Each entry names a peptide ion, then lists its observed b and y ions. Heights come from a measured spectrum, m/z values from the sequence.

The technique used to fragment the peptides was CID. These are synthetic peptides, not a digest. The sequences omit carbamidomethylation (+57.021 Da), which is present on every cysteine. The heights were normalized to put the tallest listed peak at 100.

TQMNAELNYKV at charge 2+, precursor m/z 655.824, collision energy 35
#1 230.114, 28 "b_2"
#2 246.181, 21 "y_2"
#3 361.154, 10 "b_3"
#4 383.211, 2 "y_6++"
#5 409.245, 18 "y_3"
#6 475.197, 7 "b_4"
#7 523.287, 33 "y_4"
#8 541.271, 7 "y_9++"
#9 546.234, 16 "b_5"
#10 597.285, 17 "b_10++"
#11 605.300, 8 "y_10++"
#12 636.372, 27 "y_5"
#13 675.277, 10 "b_6"
#14 765.414, 23 "y_6"
#15 788.361, 12 "b_7"
#16 836.451, 23 "y_7"
#17 902.404, 8 "b_8"
#18 950.494, 38 "y_8"
#19 1065.467, 38 "b_9"
#20 1081.535, 100 "y_9"

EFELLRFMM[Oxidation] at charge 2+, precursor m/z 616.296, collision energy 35
#1 277.118, 4 "b_2"
#2 297.094, 17 "y_2"
#3 406.161, 10 "b_3"
#4 413.719, 6 "y_6++"
#5 444.162, 33 "y_3"
#6 468.253, 1 "b_7++"
#7 478.241, 10 "y_7++"
#8 519.245, 14 "b_4"
#9 533.773, 5 "b_8++"
#10 551.775, 8 "y_8++"
#11 600.263, 100 "y_4"
#12 632.329, 11 "b_5"
#13 713.347, 77 "y_5"
#14 788.430, 20 "b_6"
#15 826.431, 26 "y_6"
#16 935.499, 13 "b_7"
#17 955.474, 21 "y_7"
#18 1066.539, 39 "b_8"

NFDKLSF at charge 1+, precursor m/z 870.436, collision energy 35
#1 262.119, 7 "b_2"
#2 366.202, 2 "y_3"
#3 377.146, 12 "b_3"
#4 494.297, 12 "y_4"
#5 505.241, 29 "b_4"
#6 609.324, 11 "y_5"
#7 618.325, 100 "b_5"
#8 705.357, 57 "b_6"
#9 756.393, 4 "y_6"

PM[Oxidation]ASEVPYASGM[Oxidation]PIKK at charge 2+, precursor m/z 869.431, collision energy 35
#1 316.133, 5 "b_3"
#2 403.165, 4 "b_4"
#3 485.345, 6 "y_4"
#4 532.207, 9 "b_5"
#5 603.831, 8 "y_11++"
#6 631.276, 23 "b_6"
#7 632.380, 5 "y_5"
#8 689.401, 3 "y_6"
#9 747.387, 3 "y_14++"
#10 776.433, 8 "y_7"
#11 796.378, 2 "b_15++"
#12 820.905, 3 "y_15++"
#13 847.471, 7 "y_8"
#14 891.392, 1 "b_8"
#15 962.429, 6 "b_9"
#16 1010.534, 2 "y_9"
#17 1049.461, 2 "b_10"
#18 1107.587, 100 "y_10"
#19 1206.655, 14 "y_11"
#20 1253.518, 6 "b_12"
#21 1335.698, 4 "y_12"
#22 1422.730, 4 "y_13"
#23 1463.655, 3 "b_14"
#24 1493.767, 7 "y_14"
#25 1591.750, 1 "b_15"